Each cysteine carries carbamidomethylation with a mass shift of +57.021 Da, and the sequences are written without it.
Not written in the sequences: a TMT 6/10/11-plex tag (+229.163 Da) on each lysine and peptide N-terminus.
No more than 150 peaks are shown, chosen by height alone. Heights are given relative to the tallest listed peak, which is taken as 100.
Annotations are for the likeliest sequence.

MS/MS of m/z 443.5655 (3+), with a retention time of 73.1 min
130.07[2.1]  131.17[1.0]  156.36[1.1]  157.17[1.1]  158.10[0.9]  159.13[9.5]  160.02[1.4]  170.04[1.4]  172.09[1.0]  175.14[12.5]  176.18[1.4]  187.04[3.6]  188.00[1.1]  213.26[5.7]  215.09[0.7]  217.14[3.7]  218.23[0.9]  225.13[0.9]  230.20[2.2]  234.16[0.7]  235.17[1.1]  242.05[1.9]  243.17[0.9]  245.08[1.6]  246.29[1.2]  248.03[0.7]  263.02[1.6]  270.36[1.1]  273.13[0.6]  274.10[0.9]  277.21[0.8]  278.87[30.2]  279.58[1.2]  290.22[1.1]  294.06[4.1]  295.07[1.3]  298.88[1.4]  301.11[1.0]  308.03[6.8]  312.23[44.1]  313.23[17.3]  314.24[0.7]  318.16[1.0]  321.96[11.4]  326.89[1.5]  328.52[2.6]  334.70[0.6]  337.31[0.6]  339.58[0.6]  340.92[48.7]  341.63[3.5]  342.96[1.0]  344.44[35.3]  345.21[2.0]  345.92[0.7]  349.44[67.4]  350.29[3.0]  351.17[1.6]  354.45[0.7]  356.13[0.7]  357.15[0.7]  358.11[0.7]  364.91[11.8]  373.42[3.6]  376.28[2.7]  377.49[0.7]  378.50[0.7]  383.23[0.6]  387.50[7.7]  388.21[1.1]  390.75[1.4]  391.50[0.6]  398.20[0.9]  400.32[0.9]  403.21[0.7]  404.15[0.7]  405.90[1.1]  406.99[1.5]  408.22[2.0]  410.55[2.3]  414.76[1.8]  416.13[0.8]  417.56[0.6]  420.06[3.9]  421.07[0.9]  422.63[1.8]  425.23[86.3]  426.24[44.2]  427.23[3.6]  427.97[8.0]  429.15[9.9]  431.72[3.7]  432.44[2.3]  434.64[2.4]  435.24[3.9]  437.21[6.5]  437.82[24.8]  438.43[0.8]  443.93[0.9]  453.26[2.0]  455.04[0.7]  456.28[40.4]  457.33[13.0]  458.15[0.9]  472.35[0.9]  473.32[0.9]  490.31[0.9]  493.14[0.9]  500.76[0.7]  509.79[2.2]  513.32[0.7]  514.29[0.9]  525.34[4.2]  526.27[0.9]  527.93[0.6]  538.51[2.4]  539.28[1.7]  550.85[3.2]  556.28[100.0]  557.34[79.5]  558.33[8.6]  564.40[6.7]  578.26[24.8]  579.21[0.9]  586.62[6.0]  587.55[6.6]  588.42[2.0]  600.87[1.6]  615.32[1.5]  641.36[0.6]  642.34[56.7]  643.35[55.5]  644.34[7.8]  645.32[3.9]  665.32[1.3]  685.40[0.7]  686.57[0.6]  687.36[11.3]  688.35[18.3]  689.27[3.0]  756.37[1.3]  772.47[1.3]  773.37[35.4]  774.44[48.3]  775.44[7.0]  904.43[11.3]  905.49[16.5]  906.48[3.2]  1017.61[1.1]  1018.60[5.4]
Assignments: 175.14 y1 +R, 312.23 y2 +H, 425.23 y3 +I, 213.26 y3^2, 556.28 y4 +M, 278.87 y4^2, 687.36 y5 +M, 344.44 y5^2, 437.21 y6^2 +W, 456.28 b2 +PE, 642.34 b3 +W, 321.96 b3^2, 773.37 b4 +M, 904.43 b5 +M, 578.26 b7^2 +IH, 408.22 y3-NH3, 159.13 imm. W, 457.33 b2 M+1
Ranked matches:
1) PEWMMIHR	0.99
Mods: only the fixed ones | Formula: C57[13C]4H94N15[15N]O13S2 | Theoretical neutral mass: 1327.6732 Da | Precursor error: +1.1 ppm | Backbone bonds with an ion: 6 of 7 | Observed mass: 1327.675 Da | Residues whose order the peaks leave open: P1-E2

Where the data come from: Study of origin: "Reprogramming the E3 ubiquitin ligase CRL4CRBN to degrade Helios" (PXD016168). Derived from Homo sapiens. Conditions of this sample: run type: fraction series; strain: Jurkat; material: cells; health: T-cell acute lymphoblastic leukemia cell line; time: 4 hours; tmt channels: vehicle (DMSO) x3, ALV1 1 µM, ALV2 1 µM; fraction: 10. Protease used: trypsin. Instrument = Orbitrap Fusion Lumos; fragmentation = CID. Fragment m/z values are accurate only to about 0.5.